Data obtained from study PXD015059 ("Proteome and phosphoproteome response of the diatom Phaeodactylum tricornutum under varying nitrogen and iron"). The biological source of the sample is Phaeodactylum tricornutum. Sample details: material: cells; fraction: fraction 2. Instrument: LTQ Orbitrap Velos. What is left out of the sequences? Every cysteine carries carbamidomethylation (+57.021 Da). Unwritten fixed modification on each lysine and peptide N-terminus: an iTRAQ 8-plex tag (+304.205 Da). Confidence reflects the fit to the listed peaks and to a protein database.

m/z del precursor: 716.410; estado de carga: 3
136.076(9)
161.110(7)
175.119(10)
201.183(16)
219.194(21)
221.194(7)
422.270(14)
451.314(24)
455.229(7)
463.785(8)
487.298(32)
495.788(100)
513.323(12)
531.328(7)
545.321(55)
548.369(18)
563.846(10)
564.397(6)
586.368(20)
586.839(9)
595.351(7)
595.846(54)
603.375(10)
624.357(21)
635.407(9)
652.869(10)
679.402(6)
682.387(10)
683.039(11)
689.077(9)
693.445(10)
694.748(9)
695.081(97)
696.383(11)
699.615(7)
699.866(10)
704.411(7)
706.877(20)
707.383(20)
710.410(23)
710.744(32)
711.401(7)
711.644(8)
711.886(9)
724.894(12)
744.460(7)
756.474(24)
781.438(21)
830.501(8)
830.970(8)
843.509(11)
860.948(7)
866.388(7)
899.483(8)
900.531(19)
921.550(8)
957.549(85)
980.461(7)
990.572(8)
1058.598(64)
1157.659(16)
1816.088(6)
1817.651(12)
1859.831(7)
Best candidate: RPSVVM[Oxidation]VTGGSGLVGAAIR (confidence 0.90); alternatively RP[Oxidation]SVVMVTGGSGLVGAAIR (confidence 0.05)
Chemical formula: C85[13C]7H163N28[15N]O27S
Matched intensity: 65%
Cleavages seen: 12 of 18
Precursor neutral mass: 2146.208 Da
What each peak is for the first candidate: {"y1": 175.12, "b5²⁺": 422.27, "y5": 487.30, "b6²⁺": 495.79, "b7²⁺": 545.32, "y6": 586.37, "b8-H2O²⁺": 586.84, "b8²⁺": 595.85, "b9²⁺": 624.36, "b10²⁺": 652.87, "precursor-CH4SO³⁺": 695.08, "b11²⁺": 696.38, "precursor-H2O³⁺": 710.41, "precursor-NH3³⁺": 710.74, "b12²⁺": 724.89, "b4": 744.46, "y8": 756.47, "b13²⁺": 781.44, "b14²⁺": 830.97, "y10": 900.53, "y11": 957.55, "b6": 990.57, "y12": 1058.60, "y13": 1157.66}